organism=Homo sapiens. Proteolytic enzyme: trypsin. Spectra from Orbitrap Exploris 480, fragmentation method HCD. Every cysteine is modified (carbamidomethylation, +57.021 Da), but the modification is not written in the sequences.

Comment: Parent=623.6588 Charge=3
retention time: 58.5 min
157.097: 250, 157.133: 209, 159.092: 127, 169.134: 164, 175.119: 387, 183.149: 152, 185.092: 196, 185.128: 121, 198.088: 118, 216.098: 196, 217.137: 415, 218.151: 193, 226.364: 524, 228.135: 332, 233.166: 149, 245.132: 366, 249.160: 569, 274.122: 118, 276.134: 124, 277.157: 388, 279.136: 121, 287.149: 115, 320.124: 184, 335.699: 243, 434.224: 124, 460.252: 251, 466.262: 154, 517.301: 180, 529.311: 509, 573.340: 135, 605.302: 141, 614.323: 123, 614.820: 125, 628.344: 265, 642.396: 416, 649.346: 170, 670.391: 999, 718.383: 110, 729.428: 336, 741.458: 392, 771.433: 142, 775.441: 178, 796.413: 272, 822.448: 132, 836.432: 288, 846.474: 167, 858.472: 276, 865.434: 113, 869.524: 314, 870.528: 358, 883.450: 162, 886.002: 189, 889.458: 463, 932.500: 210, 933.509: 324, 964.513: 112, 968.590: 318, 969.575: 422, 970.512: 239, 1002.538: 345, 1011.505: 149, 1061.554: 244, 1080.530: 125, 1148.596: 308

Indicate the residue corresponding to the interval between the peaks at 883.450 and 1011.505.
The interval measures 128.055 and matches glutamine (Q), residue mass 128.059.

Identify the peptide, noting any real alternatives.
FRPFTFSQSTPIGLDR
Probability correct: 0.99
Runners-up: -

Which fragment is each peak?
- 175.119: y1
- 460.252: y4
- 573.340: y5
- 670.391: y6
- 335.699: y6 2+
- 771.433: y7
- 858.472: y8
- 649.346: b5
- 796.413: b6
- 883.450: b7
- 1011.505: b8
- 287.149: b2-NH3
- 865.434: b7-H2O
- 1080.530: b9-H2O

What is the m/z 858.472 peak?
You are looking at y8 at m/z 858.472, which corresponds to the last 8 residues (STPIGLDR), charge 1+.

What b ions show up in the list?
b5, b6, b7 and b8.

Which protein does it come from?
Spermatogenesis-associated protein 13 (SPATA13, Q96N96), residues 70 to 85.